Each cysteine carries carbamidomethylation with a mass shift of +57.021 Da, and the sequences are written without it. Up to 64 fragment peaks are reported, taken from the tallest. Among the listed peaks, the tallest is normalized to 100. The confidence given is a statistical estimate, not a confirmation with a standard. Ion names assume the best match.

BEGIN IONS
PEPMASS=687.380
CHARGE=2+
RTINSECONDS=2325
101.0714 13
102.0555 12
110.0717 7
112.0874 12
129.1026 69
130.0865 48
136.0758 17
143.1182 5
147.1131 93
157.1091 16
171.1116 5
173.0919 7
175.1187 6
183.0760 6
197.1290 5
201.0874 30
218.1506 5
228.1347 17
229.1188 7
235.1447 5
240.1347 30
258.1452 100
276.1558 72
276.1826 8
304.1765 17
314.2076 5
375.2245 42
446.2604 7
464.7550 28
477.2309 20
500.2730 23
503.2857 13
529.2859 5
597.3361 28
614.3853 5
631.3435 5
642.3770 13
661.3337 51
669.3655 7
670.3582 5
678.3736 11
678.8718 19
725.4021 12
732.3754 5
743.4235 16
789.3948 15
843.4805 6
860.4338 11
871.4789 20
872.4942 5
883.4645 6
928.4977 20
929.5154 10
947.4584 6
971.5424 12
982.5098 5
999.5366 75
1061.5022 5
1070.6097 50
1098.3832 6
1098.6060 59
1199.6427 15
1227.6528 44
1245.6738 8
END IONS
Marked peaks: Q immonium 101.0714 | E immonium 102.0555 | R-NH3 immonium 112.0874 | y1-H2O 129.1026 | y1-NH3 130.0865 | int AV-CO 143.1182 | y1 147.1131 | int AV 171.1116 | int GAV 228.1347 | int VE 229.1188 | y2-H2O 258.1452 | y2 276.1558 | a2 276.1826 | b2 304.1765 | y3 375.2245 | y4 446.2604 | b8 2+ 464.7550 | b9 2+ 500.2730 | y5 503.2857 | b4 529.2859 | y6 631.3435 | b5 642.3770 | precursor-H2O 2+ 678.3736 | precursor-NH3 2+ 678.8718 | b6-H2O 725.4021 | b6 743.4235 | a7 843.4805 | b7 871.4789 | b8 928.4977 | a9 971.5424 | b9-NH3 982.5098 | b9 999.5366 | a10 1070.6097 | b10 1098.6060 | y11-H2O 1199.6427 | b11 1227.6528
Top candidate: RFPQLTQGAVEK (0.99)
Modified residues: none
Molecular formula: C61H100N18O18
Matched intensity: 75%
Backbone bonds with an ion: 9 of 11
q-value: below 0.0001
Order not shown by the fragments: R1-F2, P3-Q4
Further peaks fit a co-eluting peptide: EALNSAQPELM[Oxidation]R (2+), giving y1 175.1187 | b2 201.0874 | y5 661.3337 | y6 789.3948 | y7 860.4338 | y8 947.4584 | y9 1061.5022

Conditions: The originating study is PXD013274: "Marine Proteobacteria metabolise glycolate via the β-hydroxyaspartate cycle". The specimen is from Paracoccus denitrificans PD1222. Sample details: strain: PD1222; material: cells; time: mid-exponential phase; extract: SDS lysate, tryptic peptides (SP3). Protein cleavage by trypsin. These spectra were measured on Q Exactive.